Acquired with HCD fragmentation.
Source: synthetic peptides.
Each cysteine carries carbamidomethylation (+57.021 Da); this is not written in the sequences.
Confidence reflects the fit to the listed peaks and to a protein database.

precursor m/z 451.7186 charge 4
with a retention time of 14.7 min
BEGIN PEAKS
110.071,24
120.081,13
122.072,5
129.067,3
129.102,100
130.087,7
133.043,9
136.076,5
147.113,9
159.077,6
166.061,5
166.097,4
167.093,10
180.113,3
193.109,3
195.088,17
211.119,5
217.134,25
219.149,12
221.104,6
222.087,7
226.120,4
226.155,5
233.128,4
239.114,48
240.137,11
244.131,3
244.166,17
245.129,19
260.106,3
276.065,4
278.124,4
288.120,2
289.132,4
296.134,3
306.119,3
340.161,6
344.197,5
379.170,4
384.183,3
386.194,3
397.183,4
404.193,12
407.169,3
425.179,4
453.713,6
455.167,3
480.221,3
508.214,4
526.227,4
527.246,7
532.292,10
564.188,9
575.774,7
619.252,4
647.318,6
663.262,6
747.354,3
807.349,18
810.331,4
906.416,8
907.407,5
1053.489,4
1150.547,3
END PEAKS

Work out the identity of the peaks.
y1 = 147.11; y2 = 244.17; y3 = 404.19; y4 = 532.29; y5 = 647.32; y6 = 807.35; y7 = 906.42; y7²⁺ = 453.71; y8 = 1053.49; y8²⁺ = 527.25; y9 = 1150.55; y9²⁺ = 575.77; y9³⁺ = 384.18; b2 = 239.11; b3 = 340.16; b4 = 397.18; b5 = 526.23; y1-H2O = 129.10; y1-NH3 = 130.09; y2-H2O = 226.16; b2-H2O = 221.10; b4-H2O = 379.17; b5-H2O = 508.21; a2 = 211.12; int TG = 159.08; int PF-CO = 217.13; int DK = 244.13; int PF = 245.13; int VC = 260.11; int CD = 276.07; int HTG-H2O = 278.12; int TGE = 288.12; int KC = 289.13; int HTG = 296.13; int PFV = 344.20; int HTGE = 425.18; int CDKC = 564.19; int PFVCD = 619.25; int PFVCDK = 747.35; immonium H = 110.07; immonium F = 120.08; immonium C(cam) = 133.04

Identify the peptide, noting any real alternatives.
THTGEKPFVCDKCPK (prob. 0.99)